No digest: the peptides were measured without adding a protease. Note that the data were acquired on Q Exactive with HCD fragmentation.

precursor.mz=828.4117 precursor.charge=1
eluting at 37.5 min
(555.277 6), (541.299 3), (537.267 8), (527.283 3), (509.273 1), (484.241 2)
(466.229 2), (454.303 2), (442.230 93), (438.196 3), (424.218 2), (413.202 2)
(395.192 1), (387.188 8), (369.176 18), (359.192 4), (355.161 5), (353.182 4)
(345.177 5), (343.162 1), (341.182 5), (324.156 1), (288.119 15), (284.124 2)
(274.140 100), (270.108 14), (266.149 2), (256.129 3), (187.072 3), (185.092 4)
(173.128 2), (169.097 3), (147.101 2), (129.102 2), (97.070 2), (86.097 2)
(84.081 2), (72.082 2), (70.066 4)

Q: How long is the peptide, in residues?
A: Peptide length = 9 residues.

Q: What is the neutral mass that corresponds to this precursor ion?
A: Subtract 1.00728 from the m/z and multiply the result by 1: 827.404 Da.

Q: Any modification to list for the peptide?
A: No.

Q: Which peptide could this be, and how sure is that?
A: GETVPAPSA (prob. 0.99)

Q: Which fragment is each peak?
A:
* 70.07 = imm(P)
* 72.08 = imm(V)
* 169.10 = internal PA
* 185.09 = internal PS
* 187.07 = b2
* 256.13 = y3-H2O
* 266.15 = internal PAP
* 274.14 = y3
* 288.12 = b3
* 345.18 = y4
* 353.18 = internal PAPS
* 359.19 = a4
* 369.18 = b4-H2O
* 387.19 = b4
* 424.22 = y5-H2O
* 442.23 = y5
* 466.23 = b5-H2O
* 484.24 = b5
* 527.28 = a6
* 537.27 = b6-H2O
* 541.30 = y6
* 555.28 = b6

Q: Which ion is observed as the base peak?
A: The peak at m/z 274.140 is the ion y3, which here means the last 3 residues (PSA), charge 1+.

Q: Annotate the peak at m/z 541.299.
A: m/z 541.299 is identified as y6, representing the last 6 residues (VPAPSA), charge 1+.

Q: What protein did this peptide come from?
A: Diphthamide biosynthesis protein 3 (DPH3, Q96FX2), residues 67 to 75.

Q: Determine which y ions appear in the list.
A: y3, y4, y5 and y6.